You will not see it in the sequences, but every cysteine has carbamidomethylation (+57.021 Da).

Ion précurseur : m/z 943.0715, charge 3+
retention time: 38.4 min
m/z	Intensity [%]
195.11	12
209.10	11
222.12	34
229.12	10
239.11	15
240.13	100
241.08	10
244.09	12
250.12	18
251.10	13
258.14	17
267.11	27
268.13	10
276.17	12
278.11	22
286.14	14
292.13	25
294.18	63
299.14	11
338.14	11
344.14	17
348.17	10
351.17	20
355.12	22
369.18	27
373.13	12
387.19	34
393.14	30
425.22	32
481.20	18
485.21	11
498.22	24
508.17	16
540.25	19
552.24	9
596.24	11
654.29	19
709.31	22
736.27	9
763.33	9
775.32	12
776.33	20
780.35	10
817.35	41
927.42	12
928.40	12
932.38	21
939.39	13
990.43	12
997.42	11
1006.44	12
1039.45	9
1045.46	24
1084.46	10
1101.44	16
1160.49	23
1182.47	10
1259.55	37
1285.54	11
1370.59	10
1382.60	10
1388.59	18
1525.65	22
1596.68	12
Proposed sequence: EKEENYYQFAHEVDLDYNDMFK
Probability correct: 99%
Alternatives: -
Elemental formula: C127H175N29O43S | Monoisotopic mass: 2826.2119 Da | Backbone bonds with an ion: 15 of 21 | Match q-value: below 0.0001 | From protein: Nucleoid-associated protein (Fjoh_4924, A5FA46) | Location: 53-74 | Protein's organism: Flavobacterium johnsoniae | Measured neutral mass: 2826.193 Da | Order not fixed by the main ion series: E1-K2, E4-Q8, F21-K22
Marked peaks: 294.18 (y2), 425.22 (y3), 540.25 (y4), 654.29 (y5), 817.35 (y6), 932.38 (y7), 1045.46 (y8), 1160.49 (y9), 1259.55 (y10), 1388.59 (y11), 1525.65 (y12), 763.33 (y12²⁺), 1596.68 (y13), 1285.54 (y20²⁺), 258.14 (b2), 387.19 (b3), 1084.46 (b8), 276.17 (y2-H2O), 1370.59 (y11-H2O), 240.13 (b2-H2O), 369.18 (b3-H2O), 498.22 (b4-H2O), 775.32 (b6-H2O), 997.42 (b16-NH3²⁺), 209.10 (internal AH), 229.12 (internal EV), 239.11 (internal HE-CO), 244.09 (internal EN), 250.12 (internal NY-CO), 267.11 (internal HE), 278.11 (internal NY), 292.13 (internal YQ), 338.14 (internal AHE), 344.14 (internal EVD), 355.12 (internal EEN-H2O), 373.13 (internal EEN), 393.14 (internal DYN), 481.20 (internal HEVD), 485.21 (internal FAHE), 508.17 (internal DYND)

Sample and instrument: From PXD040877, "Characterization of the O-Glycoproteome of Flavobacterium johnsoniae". Sample species: Flavobacterium johnsoniae UW101. Experimental condition: strain: UW101; material: soluble fraction; extract: SDS-PAGE gel bands, trypsin digest. The digesting enzyme was trypsin. Instrument of acquisition: Orbitrap Fusion Lumos.